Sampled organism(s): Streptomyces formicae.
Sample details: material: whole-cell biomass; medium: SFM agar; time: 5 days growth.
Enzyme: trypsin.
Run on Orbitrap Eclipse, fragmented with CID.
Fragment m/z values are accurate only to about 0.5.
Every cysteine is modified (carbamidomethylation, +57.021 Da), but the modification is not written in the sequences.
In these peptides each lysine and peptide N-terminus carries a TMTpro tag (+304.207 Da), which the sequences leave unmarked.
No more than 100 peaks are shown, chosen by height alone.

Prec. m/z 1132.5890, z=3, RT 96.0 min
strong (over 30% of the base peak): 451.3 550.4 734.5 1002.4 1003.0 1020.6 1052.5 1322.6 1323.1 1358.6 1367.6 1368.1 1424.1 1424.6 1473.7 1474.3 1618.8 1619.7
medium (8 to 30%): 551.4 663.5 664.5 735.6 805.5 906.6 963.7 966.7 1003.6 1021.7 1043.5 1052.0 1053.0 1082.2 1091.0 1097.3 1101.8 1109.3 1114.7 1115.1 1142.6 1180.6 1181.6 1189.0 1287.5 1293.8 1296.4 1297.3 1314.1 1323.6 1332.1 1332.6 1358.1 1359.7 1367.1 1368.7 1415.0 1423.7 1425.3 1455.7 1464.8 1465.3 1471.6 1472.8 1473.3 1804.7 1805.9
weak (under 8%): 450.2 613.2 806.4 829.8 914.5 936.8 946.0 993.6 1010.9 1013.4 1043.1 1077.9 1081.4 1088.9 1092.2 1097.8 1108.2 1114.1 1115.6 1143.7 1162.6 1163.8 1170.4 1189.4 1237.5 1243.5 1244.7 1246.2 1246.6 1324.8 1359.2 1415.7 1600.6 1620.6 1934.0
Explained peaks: {"451.3": "y1", "550.4": "y2", "663.5": "y3", "734.5": "y4", "805.5": "y5", "906.6": "y6", "963.7": "y7", "1020.6": "y8", "1180.6": "y9", "1293.8": "y10", "1013.4": "b6", "1142.6": "b7", "1243.5": "b8", "1358.6": "b9", "1471.6": "b10", "1618.8": "b11", "1804.7": "b13", "1002.4": "b15²⁺", "1052.5": "b16²⁺", "1189.0": "b18²⁺", "1296.4": "b21²⁺", "1332.1": "b22²⁺", "1367.6": "b23²⁺", "1424.1": "b24²⁺", "1473.3": "b25²⁺", "1162.6": "y9-H2O", "993.6": "b15-H2O²⁺", "1043.1": "b16-H2O²⁺", "1322.6": "b22-H2O²⁺", "1358.1": "b23-H2O²⁺", "551.4": "y2 isotope", "664.5": "y3 isotope", "735.6": "y4 isotope", "1021.7": "y8 isotope", "1143.7": "b7 isotope", "1181.6": "y9 isotope", "1244.7": "b8 isotope"}
Likeliest peptide: TFTEETETDLFGEQAVLCGGTAALVK (prob. 99%)
PTMs: only the fixed ones
Error: -0.3 ppm
Share of listed intensity explained: 47%
Bond coverage: 18 of 25
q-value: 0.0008
Protein: Ketol-acid reductoisomerase (NADP(+)) (ilvC, A0ABY3WLM2)
Protein positions: 183-208
Species: Streptomyces formicae
Precursor neutral mass: 3394.745 Da
Termini: one end was not made by the enzyme